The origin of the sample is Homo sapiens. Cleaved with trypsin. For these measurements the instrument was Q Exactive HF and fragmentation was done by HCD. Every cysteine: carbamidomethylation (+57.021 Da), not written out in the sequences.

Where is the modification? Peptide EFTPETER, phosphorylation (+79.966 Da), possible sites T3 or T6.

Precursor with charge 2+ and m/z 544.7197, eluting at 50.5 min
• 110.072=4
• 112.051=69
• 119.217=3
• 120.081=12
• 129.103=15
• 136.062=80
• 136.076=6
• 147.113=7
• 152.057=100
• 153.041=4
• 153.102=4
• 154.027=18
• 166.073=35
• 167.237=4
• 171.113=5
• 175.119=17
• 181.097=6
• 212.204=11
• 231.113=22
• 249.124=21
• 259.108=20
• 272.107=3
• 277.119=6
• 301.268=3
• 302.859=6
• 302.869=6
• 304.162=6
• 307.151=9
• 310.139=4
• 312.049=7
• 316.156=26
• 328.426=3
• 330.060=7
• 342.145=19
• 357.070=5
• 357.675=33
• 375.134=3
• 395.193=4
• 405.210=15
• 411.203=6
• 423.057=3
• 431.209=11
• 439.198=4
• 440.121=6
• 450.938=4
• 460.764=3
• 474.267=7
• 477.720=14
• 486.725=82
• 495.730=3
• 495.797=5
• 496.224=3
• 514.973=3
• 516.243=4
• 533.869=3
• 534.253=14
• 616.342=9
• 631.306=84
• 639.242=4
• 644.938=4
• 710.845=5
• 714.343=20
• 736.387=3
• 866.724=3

Take y5++ at 316.156, y3 at 405.210 and y5 at 631.306: this evidence fits T3 and not T6. The modified residue is T3: EFT[+79.9663]PETER.

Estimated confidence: almost certain, 99%
Peak labels:
120.081: immonium F
175.119: y1
249.124: a2
259.108: b2-H2O
277.119: b2
304.162: y2
307.151: y5-H2O++
316.156: y5++
357.675: y6-H3PO4++
405.210: y3
431.209: y7-H3PO4++
440.121: b3-H2O
495.730: precursor-H3PO4++
516.243: y4-H2O
534.253: y4
631.306: y5
714.343: y6-H3PO4